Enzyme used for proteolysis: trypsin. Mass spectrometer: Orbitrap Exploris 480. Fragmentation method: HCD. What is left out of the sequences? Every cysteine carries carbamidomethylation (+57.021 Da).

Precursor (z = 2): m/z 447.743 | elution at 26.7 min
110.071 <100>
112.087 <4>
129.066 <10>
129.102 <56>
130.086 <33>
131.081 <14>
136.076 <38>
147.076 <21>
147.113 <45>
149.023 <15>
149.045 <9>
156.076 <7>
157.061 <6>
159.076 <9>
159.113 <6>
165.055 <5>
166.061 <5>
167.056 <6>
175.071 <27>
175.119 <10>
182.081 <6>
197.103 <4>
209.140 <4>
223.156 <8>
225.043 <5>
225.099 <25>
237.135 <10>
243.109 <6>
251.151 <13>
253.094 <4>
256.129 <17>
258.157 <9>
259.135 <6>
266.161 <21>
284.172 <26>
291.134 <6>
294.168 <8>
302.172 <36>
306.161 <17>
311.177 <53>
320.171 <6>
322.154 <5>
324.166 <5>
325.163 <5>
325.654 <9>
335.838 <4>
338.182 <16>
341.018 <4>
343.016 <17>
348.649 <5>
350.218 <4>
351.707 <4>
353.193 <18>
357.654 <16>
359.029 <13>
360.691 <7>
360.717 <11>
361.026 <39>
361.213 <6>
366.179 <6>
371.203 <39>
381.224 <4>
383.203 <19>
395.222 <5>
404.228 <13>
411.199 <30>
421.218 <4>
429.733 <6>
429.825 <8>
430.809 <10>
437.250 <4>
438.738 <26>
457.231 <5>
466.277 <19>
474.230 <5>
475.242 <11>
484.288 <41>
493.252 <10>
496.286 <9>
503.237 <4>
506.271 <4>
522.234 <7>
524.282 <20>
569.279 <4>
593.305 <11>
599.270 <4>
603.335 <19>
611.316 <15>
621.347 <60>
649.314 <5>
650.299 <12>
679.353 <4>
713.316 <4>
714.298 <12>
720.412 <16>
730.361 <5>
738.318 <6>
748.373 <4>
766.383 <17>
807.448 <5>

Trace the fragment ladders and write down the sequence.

Taking the precursor at m/z 447.743 with its charge of 2+, we get a neutral mass of 893.471 Da.

y series, reading in from the C-terminus, initial value water plus a proton (19.018):
y1 147.113: +128.095 = K
y2 284.172: +137.059 = H
y3 371.203: +87.031 = S
y4 484.288: +113.085 = L/I
y5 621.347: +137.059 = H
y6 720.412: +99.065 = V
y7 807.448: +87.036 = S
Delta mass, final y ion to intact peptide (MH+): 87.03 = S

b ladder, starting at 1.007 for a proton, read from the N-terminus:
b2 175.071: +174.064 = perhaps S + S
b4 411.199: +236.128 = a gap, perhaps H + V
b5 524.282: +113.083 = L/I
b6 611.316: +87.034 = S
b7 748.373: +137.057 = H
Delta mass, final b ion to full peptide (MH+ minus water): 128.10 = K

The peptide SSVHLSHK is the match, with a theoretical mass of 893.472 Da. Note that the steps do not separate L from I.

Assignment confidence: 0.99
Ion assignments: 147.113 (y1); 284.172 (y2); 371.203 (y3); 484.288 (y4); 621.347 (y5); 311.177 (y5^2+); 720.412 (y6); 807.448 (y7); 404.228 (y7^2+); 175.071 (b2); 411.199 (b4); 524.282 (b5); 611.316 (b6); 306.161 (b6^2+); 748.373 (b7); 129.102 (y1-18); 130.086 (y1-17); 266.161 (y2-18); 353.193 (y3-18); 466.277 (y4-18); 603.335 (y5-18); 302.172 (y5-18^2+); 351.707 (y6-18^2+); 395.222 (y7-18^2+); 157.061 (b2-18); 256.129 (b3-18); 506.271 (b5-18); 593.305 (b6-18); 730.361 (b7-18); 147.076 (a2); 383.203 (a4); 496.286 (a5); 438.738 (p-18^2+); 197.103 (int(SH-28)); 209.140 (int(VH-28)); 223.156 (int(HL-28)); 225.099 (int(SH)); 237.135 (int(VH)); 251.151 (int(HL)); 320.171 (int(HLS-18)); 324.166 (int(SVH)); 338.182 (int(HLS)); 350.218 (int(VHL)); 437.250 (int(SVHL)); 475.242 (int(HLSH)); 110.071 (immonium H)